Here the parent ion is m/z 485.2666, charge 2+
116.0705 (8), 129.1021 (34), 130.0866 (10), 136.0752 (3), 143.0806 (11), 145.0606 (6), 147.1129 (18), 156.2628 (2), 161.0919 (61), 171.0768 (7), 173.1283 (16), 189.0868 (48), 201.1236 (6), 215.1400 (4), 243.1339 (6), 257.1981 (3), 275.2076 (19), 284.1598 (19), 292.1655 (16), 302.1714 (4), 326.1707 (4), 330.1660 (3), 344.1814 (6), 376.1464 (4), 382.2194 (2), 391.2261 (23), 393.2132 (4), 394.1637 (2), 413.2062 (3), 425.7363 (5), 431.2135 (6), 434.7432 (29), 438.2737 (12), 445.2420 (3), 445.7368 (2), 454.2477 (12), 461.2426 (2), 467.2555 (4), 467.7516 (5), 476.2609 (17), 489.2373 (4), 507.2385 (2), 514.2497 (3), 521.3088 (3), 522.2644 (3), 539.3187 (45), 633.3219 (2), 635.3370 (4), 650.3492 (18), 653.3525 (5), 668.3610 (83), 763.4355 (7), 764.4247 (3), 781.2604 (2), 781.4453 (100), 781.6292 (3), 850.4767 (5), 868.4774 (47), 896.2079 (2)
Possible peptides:
1. TSLETYKK, probability 99%
Modified residues: none
Molecular formula: C43H72N10O15
Precursor mass error: +0.8 ppm
Backbone bonds with an ion: 7 of 7
Protein: Thioredoxin domain-containing protein (Amuc_1484, B2UL33)
Position in protein: 94-101
Taxon: Akkermansia muciniphila
Fragment assignments: 129.1021 is y1-H2O, 130.0866 is y1-NH3, 136.0752 is imm Y, 147.1129 is y1, 161.0919 is a2, 171.0768 is b2-H2O, 173.1283 is int SL-CO, 189.0868 is b2, 201.1236 is int SL, 215.1400 is int LE-CO, 243.1339 is int LE, 257.1981 is y2-H2O, 275.2076 is y2, 284.1598 is b3-H2O, 292.1655 is int YK, 302.1714 is b3, 326.1707 is y5-NH3++, 330.1660 is int SLE, 344.1814 is int LET, 382.2194 is y6-H2O++, 391.2261 is y6++, 393.2132 is int TYK, 394.1637 is int ETY, 413.2062 is b4-H2O, 425.7363 is y7-H2O++, 431.2135 is b4, 434.7432 is y7++, 438.2737 is y3, 476.2609 is precursor-H2O++, 514.2497 is b5-H2O, 521.3088 is y4-H2O, 539.3187 is y4, 650.3492 is y5-H2O, 668.3610 is y5, 763.4355 is y6-H2O, 764.4247 is y6-NH3, 781.4453 is y6, 868.4774 is y7

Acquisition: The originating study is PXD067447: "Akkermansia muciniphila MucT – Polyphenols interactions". The sample was taken from Akkermansia muciniphila ATCC BAA-835. Conditions of this sample: strain: MucT (ATCC BAA-835); material: cells; medium: basal medium; treatment: vehicle control; time: 12 h. The enzyme used for digestion was trypsin. Instrument: Orbitrap Exploris 480 (fragmentation by HCD).